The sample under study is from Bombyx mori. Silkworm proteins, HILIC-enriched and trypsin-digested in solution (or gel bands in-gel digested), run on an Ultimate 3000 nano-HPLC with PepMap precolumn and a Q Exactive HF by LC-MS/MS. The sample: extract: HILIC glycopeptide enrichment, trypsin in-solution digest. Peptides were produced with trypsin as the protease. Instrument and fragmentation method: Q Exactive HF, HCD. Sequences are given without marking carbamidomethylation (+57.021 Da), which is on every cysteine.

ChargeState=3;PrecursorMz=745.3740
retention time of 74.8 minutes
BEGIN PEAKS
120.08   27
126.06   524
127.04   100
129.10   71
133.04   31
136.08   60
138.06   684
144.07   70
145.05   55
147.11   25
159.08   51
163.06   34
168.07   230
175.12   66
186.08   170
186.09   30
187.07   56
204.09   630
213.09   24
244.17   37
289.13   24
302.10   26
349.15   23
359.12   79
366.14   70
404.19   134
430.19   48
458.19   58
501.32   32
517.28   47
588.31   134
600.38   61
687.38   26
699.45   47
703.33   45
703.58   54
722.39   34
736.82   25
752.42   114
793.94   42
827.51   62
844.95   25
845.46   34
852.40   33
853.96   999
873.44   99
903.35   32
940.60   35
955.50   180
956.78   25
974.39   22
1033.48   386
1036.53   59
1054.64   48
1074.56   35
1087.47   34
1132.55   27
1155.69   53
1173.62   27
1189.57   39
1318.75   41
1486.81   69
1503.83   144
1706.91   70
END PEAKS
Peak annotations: 147.11 (y1 +K), 244.17 (y2 +P), 501.32 (y4 +TR), 600.38 (y5 +V), 699.45 (y6 +V), 827.51 (y7 +Q), 940.60 (y8 +L), 1054.64 (y9 +N), 1155.69 (y10 +T), 1318.75 (y11 +Y), 186.09 (b2 +AN), 349.15 (b3 +Y), 129.10 (y1-H2O), 138.06 (HexNAc fragment oxonium), 144.07 (HexNAc fragment oxonium), 168.07 (HexNAc-2H2O oxonium), 186.08 (HexNAc-H2O oxonium), 204.09 (HexNAc oxonium), 366.14 (HexHexNAc oxonium), 752.42 (Y0++), 853.96 (Y1++), 955.50 (Y2++), 1036.53 (Y3++), 1503.83 (Y0), 1706.91 (Y1), 136.08 (imm(Y))
Possible identities:
#1 AN[Glycan:HexNAc2Hex2]YTNLQVVTRPK (good, 90%)
Monoisotopic mass: 2233.0849 Da
Precursor error: +6.8 ppm
Intensity explained: 61%
Neutral mass: 2233.100 Da